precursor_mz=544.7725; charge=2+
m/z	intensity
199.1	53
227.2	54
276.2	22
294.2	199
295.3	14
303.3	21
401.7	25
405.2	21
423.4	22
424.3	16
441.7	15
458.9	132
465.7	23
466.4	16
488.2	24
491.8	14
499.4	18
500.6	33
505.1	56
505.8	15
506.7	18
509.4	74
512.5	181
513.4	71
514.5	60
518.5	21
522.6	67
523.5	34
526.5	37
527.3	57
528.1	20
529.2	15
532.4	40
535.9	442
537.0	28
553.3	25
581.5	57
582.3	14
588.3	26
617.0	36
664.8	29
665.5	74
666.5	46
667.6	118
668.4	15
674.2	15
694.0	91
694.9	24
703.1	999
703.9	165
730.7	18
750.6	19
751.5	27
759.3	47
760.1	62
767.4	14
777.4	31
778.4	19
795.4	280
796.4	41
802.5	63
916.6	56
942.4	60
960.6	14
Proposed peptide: ATNHEIEFK
Posterior probability: 99%
Modifications: none
Formula: C48H73N13O16
Calculated mass: 1087.5298 Da
Error: +0.6 ppm
Bonds covered: 7 of 8
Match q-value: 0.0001
Protein match: Uncharacterized protein (NWMN_0874, A0A0H3K7V4)
Location: 2-10
Organism: Staphylococcus aureus
Neutral mass: 1087.530 Da
Peak labels: y2-H2O at 276.2 | y2 at 294.2 | y3-H2O at 405.2 | y3 at 423.4 | y7(2+) at 458.9 | parent-H2O(2+) at 535.9 | b5 at 553.3 | y5 at 665.5 | b7-H2O at 777.4 | b7 at 795.4 | b7+i at 796.4 | y6 at 802.5 | y7 at 916.6 | b8 at 942.4

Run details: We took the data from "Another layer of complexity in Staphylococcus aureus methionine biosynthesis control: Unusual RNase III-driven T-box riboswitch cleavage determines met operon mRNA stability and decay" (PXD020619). The biological source of the sample is Staphylococcus aureus subsp. aureus str. Newman. Experimental condition: strain: Newman; material: cells; medium: chemically defined medium without methionine; treatment: methionine addition after methionine deprivation; dose: 10 mM methionine; time: 240 min after methionine addition; method: Orbitrap Elite, label-free. Digest: trypsin. Fragmentation was done with CID. Fragment m/z values are accurate only to about 0.5.